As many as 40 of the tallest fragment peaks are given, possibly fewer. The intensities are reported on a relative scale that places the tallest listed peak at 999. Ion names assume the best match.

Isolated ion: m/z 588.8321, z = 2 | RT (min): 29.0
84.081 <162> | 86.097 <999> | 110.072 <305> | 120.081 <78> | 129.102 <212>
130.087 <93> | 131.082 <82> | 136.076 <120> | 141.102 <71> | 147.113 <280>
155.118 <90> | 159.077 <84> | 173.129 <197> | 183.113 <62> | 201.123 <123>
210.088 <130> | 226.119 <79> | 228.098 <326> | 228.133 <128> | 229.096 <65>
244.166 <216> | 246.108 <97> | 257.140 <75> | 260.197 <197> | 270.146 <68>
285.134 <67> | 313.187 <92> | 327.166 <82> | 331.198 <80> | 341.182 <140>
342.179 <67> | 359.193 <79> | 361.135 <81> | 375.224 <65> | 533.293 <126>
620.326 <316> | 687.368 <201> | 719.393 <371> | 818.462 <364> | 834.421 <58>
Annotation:
y1 +K: 147.11
y2 +L: 260.20
y3 +D: 375.22
y5 +GT: 533.29
y6 +S: 620.33
y7 +V: 719.39
y8 +V: 818.46
b2 +AS: 159.08
b3 +S: 246.11
b4 +I: 359.19
y1-18: 129.10
y1-17: 130.09
b3-18: 228.10
b4-18: 341.18
a2: 131.08
a4: 331.20
internal SI-28: 173.13
internal SI-18: 183.11
internal SI: 201.12
internal SGTD: 361.14
K-17 immonium: 84.08
L/I immonium: 86.10
Proposed peptide: ASSIVVSGTDLK, probability 90%
Modifications: none
Molecular formula: C50H89N13O19
Share of listed intensity explained: 69%
Bonds covered: 9 of 11
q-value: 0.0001
Neutral mass: 1175.650 Da
Order not shown by the fragments: A1-S2, G8-T9

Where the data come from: Peptides were produced with trypsin as the protease. Fragmentation used: HCD.